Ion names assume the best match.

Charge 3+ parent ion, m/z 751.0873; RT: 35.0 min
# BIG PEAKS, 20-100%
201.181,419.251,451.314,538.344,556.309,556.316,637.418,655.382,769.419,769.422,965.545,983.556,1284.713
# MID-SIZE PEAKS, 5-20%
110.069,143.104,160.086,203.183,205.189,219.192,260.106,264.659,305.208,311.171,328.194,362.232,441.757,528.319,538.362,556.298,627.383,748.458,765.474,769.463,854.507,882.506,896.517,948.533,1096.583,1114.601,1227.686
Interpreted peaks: 451.314: y1, 538.344: y2, 637.418: y3, 765.474: y4, 896.517: y5, 362.232: b1, 419.251: b2, 556.316: b3, 655.382: b4, 328.194: b4 2+, 769.422: b5, 882.506: b6, 441.757: b6 2+, 983.556: b7, 1114.601: b8, 1227.686: b9, 1284.713: b10, 748.458: y4-NH3, 965.545: b7-H2O, 1096.583: b8-H2O, 528.319: a3, 627.383: a4, 854.507: a6, 260.106: int(MQ), 110.069: H immonium
Interpretation: [iTRAQ8plex]-GGHVNLTMLGAMQVSK[iTRAQ8plex]
Estimated confidence: high
Mods: an iTRAQ 8-plex tag on the N-terminus and an iTRAQ 8-plex tag on K16; Chemical formula: C83[13C]14H167N27[15N]2O27S2; Share of listed intensity explained: 71%; Backbone bonds with an ion: 15 of 15; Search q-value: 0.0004; Taxon: Mus musculus; Observed mass: 2250.240 Da

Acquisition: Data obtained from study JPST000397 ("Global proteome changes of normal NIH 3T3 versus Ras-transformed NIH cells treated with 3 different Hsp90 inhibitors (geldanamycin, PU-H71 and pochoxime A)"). Origin (species): Mus musculus. Sample details: material: cultured fibroblast cells; time: 24 h treatment; medium: DMEM with 10% fetal bovine serum; mixed in run: normal NIH-3T3 and Ras-transformed NIH-3T3 cells treated with vehicle (DMSO), geldanamycin, PU-H71 or pochoxime A. Proteins were subjected to digestion with trypsin. Tandem mass spectra were obtained on TripleTOF 5600.